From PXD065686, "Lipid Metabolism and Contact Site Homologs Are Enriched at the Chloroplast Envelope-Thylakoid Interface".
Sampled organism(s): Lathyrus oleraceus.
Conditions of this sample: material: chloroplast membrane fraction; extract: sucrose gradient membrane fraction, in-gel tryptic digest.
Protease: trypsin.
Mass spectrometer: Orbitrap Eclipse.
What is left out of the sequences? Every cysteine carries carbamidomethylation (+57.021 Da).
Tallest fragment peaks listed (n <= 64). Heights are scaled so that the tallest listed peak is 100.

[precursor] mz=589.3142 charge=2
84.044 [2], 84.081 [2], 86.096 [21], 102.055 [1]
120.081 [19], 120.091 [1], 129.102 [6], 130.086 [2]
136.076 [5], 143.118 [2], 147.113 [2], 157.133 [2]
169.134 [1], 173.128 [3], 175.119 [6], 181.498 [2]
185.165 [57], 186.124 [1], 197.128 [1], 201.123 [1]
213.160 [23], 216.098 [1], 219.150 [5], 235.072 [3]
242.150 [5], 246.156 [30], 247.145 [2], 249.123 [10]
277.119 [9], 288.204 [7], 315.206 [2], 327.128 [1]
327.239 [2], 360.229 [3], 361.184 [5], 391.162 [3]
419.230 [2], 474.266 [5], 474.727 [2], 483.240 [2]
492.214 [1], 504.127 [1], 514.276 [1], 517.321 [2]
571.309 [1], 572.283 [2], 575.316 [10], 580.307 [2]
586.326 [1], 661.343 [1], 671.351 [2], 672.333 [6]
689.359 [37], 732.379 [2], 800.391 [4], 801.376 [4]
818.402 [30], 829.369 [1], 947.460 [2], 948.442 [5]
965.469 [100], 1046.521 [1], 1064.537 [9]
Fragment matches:
  175.119 y1 +R
  246.156 y2 +A
  361.184 y3 +D
  474.266 y4 +L
  575.316 y5 +T
  689.359 y6 +N
  818.402 y7 +E
  965.469 y8 +F
  483.240 y8++
  1064.537 y9 +V
  213.160 b2 +IV
  360.229 b3 +F
  671.351 y6-H2O
  672.333 y6-NH3
  800.391 y7-H2O
  801.376 y7-NH3
  947.460 y8-H2O
  948.442 y8-NH3
  474.727 y8-NH3++
  1046.521 y9-H2O
  185.165 a2
  580.307 precursor-H2O++
  216.098 internal NT
  219.150 internal VF-CO
  247.145 internal VF
  249.123 internal FE-CO
  277.119 internal FE
  391.162 internal FEN
  84.044 E-H2O immonium
  86.096 L/I immonium
  102.055 E immonium
  120.081 F immonium
Candidates:
1. IVFENTLDAR, 0.99
Share of listed intensity explained: 86%
Bonds covered: 9 of 9
Measured neutral mass: 1176.614 Da
Residues whose order the peaks leave open: none